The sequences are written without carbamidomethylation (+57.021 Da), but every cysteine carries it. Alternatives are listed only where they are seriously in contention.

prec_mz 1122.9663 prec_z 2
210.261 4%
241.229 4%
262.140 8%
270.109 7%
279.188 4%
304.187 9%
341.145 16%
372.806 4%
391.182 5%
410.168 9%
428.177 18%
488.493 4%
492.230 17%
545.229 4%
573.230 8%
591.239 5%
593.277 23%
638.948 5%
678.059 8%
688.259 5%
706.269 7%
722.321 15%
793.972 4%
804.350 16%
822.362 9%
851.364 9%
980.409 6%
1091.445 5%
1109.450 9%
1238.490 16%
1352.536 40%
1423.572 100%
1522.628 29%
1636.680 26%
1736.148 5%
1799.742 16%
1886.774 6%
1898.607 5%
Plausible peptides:
1) EGTASYNVANEEEEETTEDK - 99%
PTMs: none; Chemical formula: C90H137N23O44; Protein's organism: Synechocystis sp.; Precursor neutral mass: 2243.918 Da; Residues whose order the peaks leave open: E1-A4, D19-K20
Interpreted peaks:
262.140 y(2)
391.182 y(3)
492.230 y(4)
593.277 y(5)
722.321 y(6)
851.364 y(7)
980.409 y(8)
1109.450 y(9)
1238.490 y(10)
1352.536 y(11)
1423.572 y(12)
1522.628 y(13)
1636.680 y(14)
1799.742 y(15)
1886.774 y(16)
822.362 b(8)
1091.445 y(9)-H2O
270.109 b(3)-H2O
341.145 b(4)-H2O
428.177 b(5)-H2O
591.239 b(6)-H2O
706.269 b(7)-NH3
804.350 b(8)-H2O

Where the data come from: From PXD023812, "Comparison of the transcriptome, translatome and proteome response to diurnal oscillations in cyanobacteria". Organism: Synechocystis sp. PCC 6803 substr. GT-I. Conditions of this sample: strain: PCC 6803 substrain GT-I; material: cells; medium: BG-11; setting: turbidostat photobioreactor, artificial day-night light regime, 7% CO2. The digest was prepared with trypsin. The instrument was Q Exactive HF, and the fragmentation method was HCD.